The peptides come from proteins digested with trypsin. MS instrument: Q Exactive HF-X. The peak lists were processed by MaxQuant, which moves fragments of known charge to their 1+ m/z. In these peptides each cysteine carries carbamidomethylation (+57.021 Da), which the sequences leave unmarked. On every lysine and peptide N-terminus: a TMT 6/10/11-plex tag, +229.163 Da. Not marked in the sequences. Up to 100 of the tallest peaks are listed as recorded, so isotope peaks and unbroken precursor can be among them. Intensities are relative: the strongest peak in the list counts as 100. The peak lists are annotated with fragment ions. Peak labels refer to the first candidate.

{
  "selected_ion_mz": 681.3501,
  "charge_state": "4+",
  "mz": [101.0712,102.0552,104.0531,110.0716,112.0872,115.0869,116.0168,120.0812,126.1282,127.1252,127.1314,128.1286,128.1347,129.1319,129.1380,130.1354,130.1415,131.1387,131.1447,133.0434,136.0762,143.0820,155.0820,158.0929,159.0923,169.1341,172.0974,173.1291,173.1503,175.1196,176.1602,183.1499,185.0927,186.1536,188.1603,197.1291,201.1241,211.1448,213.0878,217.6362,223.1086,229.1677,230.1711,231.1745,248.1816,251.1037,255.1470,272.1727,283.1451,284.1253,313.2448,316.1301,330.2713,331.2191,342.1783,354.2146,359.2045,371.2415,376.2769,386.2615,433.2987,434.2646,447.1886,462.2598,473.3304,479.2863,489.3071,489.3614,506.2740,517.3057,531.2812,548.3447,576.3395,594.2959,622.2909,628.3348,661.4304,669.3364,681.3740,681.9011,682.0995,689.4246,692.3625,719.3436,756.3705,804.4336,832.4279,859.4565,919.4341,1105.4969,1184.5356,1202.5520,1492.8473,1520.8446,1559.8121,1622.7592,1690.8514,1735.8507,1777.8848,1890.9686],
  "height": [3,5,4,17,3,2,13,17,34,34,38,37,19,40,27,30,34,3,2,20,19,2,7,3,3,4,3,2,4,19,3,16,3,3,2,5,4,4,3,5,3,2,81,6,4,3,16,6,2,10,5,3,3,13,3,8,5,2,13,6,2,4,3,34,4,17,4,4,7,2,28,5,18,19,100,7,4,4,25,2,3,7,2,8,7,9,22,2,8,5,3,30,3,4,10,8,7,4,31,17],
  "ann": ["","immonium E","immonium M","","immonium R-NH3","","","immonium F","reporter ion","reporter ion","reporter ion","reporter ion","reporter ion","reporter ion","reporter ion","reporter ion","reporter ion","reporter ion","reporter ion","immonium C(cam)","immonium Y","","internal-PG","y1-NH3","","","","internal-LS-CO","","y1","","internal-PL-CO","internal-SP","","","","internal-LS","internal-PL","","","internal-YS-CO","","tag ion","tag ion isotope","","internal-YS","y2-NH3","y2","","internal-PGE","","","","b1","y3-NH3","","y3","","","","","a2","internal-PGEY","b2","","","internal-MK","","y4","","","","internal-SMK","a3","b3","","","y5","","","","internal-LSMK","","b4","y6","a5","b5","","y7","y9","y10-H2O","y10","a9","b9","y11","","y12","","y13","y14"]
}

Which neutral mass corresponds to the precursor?
It is 2721.371 Da, since (m/z − 1.00728) × 4 gives that value.

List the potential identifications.
TMCPLLSMKPGEYSYFSPR [very strong]